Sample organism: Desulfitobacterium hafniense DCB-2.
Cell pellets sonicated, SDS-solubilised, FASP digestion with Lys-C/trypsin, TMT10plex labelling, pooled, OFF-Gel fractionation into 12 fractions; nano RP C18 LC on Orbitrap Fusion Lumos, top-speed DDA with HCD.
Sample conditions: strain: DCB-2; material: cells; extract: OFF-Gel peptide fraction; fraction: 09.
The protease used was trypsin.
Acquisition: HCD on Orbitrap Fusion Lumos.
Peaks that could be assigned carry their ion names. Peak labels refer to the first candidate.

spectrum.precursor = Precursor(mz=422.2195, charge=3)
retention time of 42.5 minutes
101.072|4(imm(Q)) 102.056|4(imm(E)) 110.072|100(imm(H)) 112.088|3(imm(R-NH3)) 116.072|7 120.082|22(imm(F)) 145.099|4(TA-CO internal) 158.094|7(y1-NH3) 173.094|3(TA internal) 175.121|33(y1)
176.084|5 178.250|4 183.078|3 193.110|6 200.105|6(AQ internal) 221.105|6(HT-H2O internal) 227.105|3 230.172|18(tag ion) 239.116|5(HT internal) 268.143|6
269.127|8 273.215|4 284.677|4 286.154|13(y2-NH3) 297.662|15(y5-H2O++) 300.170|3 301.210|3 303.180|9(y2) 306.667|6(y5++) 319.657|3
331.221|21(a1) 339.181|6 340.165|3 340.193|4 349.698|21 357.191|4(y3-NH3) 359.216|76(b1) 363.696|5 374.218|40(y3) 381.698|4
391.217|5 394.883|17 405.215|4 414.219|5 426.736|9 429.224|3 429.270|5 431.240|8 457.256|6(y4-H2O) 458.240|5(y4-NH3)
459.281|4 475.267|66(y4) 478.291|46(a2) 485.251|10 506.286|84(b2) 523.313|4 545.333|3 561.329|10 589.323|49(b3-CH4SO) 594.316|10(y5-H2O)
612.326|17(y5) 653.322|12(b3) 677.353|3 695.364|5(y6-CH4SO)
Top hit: (tmt)-EFM(ox)HTAQR
Confidence: 0.99
PTMs: a TMT 6/10/11-plex tag on the N-terminus and oxidation on M3 | Chemical formula: C51[13C]4H86N15[15N]O16S | Theoretical neutral mass: 1263.6233 Da | Bond coverage: 7 of 7 | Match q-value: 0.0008 | From protein: Putative sigma54 specific transcriptional regulator (Dhaf_4873, B8G0D1) | Position in protein: 167-174 | Protein's organism: Desulfitobacterium hafniense | Measured neutral mass: 1263.637 Da | Stretches of unproven order: none